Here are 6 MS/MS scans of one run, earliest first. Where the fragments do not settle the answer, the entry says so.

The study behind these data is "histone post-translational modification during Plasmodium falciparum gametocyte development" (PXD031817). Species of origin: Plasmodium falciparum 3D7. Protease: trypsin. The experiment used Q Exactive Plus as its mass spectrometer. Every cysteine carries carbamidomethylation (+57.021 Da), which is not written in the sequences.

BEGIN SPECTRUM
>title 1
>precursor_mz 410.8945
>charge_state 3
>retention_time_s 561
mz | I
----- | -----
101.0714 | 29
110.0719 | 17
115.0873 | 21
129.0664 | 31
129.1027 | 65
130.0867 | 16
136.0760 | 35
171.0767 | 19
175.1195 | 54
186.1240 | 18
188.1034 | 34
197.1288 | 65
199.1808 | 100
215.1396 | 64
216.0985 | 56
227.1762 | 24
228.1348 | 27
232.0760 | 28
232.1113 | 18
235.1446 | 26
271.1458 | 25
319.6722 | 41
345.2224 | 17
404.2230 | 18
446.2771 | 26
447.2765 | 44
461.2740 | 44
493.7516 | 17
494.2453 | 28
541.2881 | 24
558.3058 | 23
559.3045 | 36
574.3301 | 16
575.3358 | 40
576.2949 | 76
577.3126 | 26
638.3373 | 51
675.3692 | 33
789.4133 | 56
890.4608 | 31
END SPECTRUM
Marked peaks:
461.2740: y4
576.2949: y5
675.3692: y6
789.4133: y7
890.4608: y8
227.1762: b2
129.1027: y1-H2O
130.0867: y1-NH3
493.7516: y9-H2O²⁺
494.2453: y9-NH3²⁺
199.1808: a2
Top candidate: ILNTNVDGKEK 99%
Molecular formula: C52H91N15O19
From protein: 40S ribosomal protein S18, putative (PF3D7_1126200, Q8IIA2)
Residues: 17-27

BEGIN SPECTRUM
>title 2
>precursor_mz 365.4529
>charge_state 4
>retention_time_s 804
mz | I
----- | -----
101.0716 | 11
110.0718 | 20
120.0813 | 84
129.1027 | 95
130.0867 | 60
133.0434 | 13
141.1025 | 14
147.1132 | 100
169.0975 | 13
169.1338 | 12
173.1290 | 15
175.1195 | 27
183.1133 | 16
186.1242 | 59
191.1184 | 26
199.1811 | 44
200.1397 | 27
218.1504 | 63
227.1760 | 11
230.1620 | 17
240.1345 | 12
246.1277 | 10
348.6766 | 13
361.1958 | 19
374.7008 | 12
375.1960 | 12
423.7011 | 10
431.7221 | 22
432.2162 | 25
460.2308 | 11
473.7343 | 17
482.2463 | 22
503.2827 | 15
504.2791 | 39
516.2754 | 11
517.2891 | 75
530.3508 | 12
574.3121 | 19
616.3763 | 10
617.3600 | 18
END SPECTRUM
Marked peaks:
147.1132: y1
218.1504: y2
183.1133: y3²⁺
129.1027: y1-H2O
130.0867: y1-NH3
200.1397: y2-H2O
240.1345: b2-NH3
374.7008: b6-H2O²⁺
375.1960: b6-NH3²⁺
431.7221: b7-H2O²⁺
432.2162: b7-NH3²⁺
482.2463: b8-H2O²⁺
101.0716: a1
361.1958: parent-NH3⁴⁺
110.0718: immonium H
120.0813: immonium F
133.0434: immonium C(cam)
Top candidate: QKVHCLNTLFAK 90%
Molecular formula: C65H107N19O17S
From protein: RNA helicase (PF3D7_0320800, O97285)
Residues: 283-294

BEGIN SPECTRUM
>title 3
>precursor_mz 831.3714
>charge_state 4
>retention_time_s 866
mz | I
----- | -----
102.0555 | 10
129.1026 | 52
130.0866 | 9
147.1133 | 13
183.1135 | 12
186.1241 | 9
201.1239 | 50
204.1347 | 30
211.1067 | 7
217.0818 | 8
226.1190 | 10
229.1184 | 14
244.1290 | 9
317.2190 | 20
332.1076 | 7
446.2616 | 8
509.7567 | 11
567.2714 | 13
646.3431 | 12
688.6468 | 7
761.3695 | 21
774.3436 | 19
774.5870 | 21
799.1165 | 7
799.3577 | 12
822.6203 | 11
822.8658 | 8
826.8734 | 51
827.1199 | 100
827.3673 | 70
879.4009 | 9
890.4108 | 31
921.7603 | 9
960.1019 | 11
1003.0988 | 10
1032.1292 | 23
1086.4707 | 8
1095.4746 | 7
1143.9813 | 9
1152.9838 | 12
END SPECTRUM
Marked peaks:
147.1133: y1
204.1347: y2
317.2190: y3
446.2616: y4
646.3431: y6
761.3695: y7
129.1026: y1-H2O
130.0866: y1-NH3
186.1241: y2-H2O
826.8734: parent-H2O⁴⁺
827.1199: parent-NH3⁴⁺
332.1076: internal-SED
102.0555: immonium E
827.3673: parent-NH3⁴⁺ M+1
Top candidate: GEVSEDIEVQEEEGEKEESEDKGDAEELGK 60%; or another sequence or form 40%

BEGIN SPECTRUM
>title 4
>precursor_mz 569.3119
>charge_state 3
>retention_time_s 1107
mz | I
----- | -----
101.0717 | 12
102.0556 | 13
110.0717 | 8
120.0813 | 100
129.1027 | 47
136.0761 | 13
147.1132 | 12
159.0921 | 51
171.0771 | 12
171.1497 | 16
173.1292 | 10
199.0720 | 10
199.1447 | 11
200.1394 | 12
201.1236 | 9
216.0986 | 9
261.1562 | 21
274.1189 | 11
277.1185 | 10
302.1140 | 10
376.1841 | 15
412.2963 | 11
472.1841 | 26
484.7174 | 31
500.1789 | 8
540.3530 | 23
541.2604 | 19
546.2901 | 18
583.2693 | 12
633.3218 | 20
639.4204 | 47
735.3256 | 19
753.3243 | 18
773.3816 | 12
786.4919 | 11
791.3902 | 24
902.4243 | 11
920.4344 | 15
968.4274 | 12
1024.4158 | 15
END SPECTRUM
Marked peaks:
147.1132: y1
261.1562: y2
376.1841: y3
546.2901: y5
633.3218: y6
791.3902: y8
920.4344: y9
200.1394: b2
412.2963: b4
540.3530: b5
639.4204: b6
786.4919: b7
129.1027: y1-H2O
773.3816: y8-H2O
902.4243: y9-H2O
277.1185: internal-FE
101.0717: immonium Q
102.0556: immonium E
120.0813: immonium F
Top candidate: KAVIQVFEGTSGIDNK 99%
Molecular formula: C75H124N20O25
From protein: V-type proton ATPase subunit B (VAPB, Q25691)
Residues: 78-93

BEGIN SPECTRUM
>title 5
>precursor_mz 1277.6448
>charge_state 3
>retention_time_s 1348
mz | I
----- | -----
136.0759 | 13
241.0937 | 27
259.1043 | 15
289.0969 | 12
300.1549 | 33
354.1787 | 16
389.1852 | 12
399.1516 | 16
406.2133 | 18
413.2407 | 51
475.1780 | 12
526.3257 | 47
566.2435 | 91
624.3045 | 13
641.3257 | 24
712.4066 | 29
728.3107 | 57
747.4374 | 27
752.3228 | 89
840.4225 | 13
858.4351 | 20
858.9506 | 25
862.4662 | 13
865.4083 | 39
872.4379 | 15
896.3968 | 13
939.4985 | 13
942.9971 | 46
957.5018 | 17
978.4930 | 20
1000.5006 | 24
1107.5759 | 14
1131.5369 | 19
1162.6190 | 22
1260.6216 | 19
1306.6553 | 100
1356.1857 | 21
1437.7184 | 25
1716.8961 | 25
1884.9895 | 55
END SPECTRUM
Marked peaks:
747.4374: y7
862.4662: y8
1716.8961: y16
858.9506: y16²⁺
1884.9895: y18
942.9971: y18²⁺
1107.5759: y21²⁺
1306.6553: y25²⁺
1356.1857: y26²⁺
1437.7184: y27²⁺
259.1043: b3
858.4351: b9
957.5018: b10
241.0937: b3-H2O
354.1787: b4-H2O
641.3257: b7-H2O
840.4225: b9-H2O
939.4985: b10-H2O
300.1549: internal-LDA
399.1516: internal-PADD
136.0759: immonium Y
Top candidate: NGSITSVQAVYVPADDLTDPAPATTFSHLDATTVLSR 90%
Molecular formula: C167H264N44O59
From protein: ATP synthase subunit beta (PF3D7_1235700, Q8I0V2)
Residues: 358-394

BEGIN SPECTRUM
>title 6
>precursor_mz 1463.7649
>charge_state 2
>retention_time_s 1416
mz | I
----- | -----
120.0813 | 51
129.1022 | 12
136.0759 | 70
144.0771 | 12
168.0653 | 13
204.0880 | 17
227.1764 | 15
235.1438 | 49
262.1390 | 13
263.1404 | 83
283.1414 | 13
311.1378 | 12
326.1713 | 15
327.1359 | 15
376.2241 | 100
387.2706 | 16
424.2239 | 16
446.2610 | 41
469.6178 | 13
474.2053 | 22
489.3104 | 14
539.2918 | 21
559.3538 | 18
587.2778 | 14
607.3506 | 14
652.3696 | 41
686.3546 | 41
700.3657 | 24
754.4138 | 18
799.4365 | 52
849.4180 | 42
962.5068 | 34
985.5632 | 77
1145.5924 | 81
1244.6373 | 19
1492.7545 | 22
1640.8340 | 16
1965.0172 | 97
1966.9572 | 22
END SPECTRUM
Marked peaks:
262.1390: y2
446.2610: y4
559.3538: y5
985.5632: y9
1145.5924: y10
1244.6373: y11
1492.7545: y13
1965.0172: y17
263.1404: b2
376.2241: b3
489.3104: b4
652.3696: b5
799.4365: b6
962.5068: b7
129.1022: y1-H2O
235.1438: a2
227.1764: internal-LL
311.1378: internal-YF
326.1713: internal-PLD
424.2239: internal-LYF
474.2053: internal-YFY
120.0813: immonium F
136.0759: immonium Y
Top candidate: YVLLYFYPLDFTFVCPSEIIALDK 90%
Molecular formula: C144H208N26O37S
From protein: 2-Cys peroxiredoxin (tpx1, Q9N699)
Residues: 36-59